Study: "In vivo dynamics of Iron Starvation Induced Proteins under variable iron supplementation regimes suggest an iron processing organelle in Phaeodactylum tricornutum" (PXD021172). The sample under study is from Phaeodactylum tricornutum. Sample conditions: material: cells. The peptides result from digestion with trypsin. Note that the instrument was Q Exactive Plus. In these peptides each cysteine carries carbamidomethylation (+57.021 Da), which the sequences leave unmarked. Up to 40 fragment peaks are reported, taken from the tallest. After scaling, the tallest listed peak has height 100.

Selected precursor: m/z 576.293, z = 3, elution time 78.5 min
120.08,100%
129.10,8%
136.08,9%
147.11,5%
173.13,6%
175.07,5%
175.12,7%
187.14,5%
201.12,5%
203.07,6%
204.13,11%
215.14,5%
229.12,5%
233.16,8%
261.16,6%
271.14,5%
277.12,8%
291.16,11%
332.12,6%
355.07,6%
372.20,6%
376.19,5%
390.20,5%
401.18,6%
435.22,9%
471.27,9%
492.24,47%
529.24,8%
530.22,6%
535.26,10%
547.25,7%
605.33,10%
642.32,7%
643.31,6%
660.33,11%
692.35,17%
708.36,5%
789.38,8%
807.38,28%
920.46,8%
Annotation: 147.11: y1 +K, 204.13: y2 +G, 291.16: y3 +S, 435.22: y5 +GS, 492.24: y6 +G, 605.33: y7 +L, 692.35: y8 +S, 807.38: y9 +D, 920.46: y10 +L, 271.14: b3 +QAA, 547.25: b5 +FE, 660.33: b6 +I, 129.10: y1-H2O, 401.18: b4-NH3, 529.24: b5-H2O, 530.22: b5-NH3, 642.32: b6-H2O, 173.13: int(SL-CO), 175.07: int(SS), 201.12: int(SL), 203.07: int(DS), 229.12: int(LD), 233.16: int(IF-CO), 261.16: int(IF), 277.12: int(FE), 376.19: int(FLD), 390.20: int(FEI), 120.08: imm. F
Call: QAAFEIFLDSLGGSSGK - 99%
Explained intensity: 82%
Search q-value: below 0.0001
Precursor neutral mass: 1725.857 Da
Stretches of unproven order: Q1-A3, F4-E5, G13-S14